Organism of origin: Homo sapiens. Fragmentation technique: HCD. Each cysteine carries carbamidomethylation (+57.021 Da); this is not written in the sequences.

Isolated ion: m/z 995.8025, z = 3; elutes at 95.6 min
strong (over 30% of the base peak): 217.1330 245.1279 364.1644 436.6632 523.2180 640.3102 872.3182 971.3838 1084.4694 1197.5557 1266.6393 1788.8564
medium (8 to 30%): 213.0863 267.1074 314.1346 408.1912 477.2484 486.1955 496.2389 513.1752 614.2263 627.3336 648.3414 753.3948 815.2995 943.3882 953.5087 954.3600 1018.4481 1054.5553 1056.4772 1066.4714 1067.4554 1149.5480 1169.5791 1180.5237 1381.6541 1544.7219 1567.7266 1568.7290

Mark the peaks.
364.1644 is y3 | 477.2484 is y4 | 640.3102 is y5 | 753.3948 is y6 | 953.5087 is y8 | 1054.5553 is y9 | 1169.5791 is y10 | 1266.6393 is y11 | 1381.6541 is y12 | 1544.7219 is y13 | 1788.8564 is y15 | 267.1074 is b2 | 513.1752 is b4 | 614.2263 is b5 | 815.2995 is b7 | 872.3182 is b8 | 436.6632 is b8(2+) | 971.3838 is b9 | 486.1955 is b9(2+) | 1084.4694 is b10 | 1197.5557 is b11 | 954.3600 is b9-NH3 | 1066.4714 is b10-H2O | 1067.4554 is b10-NH3 | 1180.5237 is b11-NH3 | 943.3882 is a9 | 1056.4772 is a10 | 213.0863 is internal DP | 217.1330 is internal PF-CO | 245.1279 is internal PF | 314.1346 is internal PDT | 408.1912 is internal PFY | 523.2180 is internal PFYD | 627.3336 is internal PDTSII

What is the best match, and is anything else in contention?
HEMDTSNGVLLPFYDPDTSIIYLCGK
P(correct): 0.99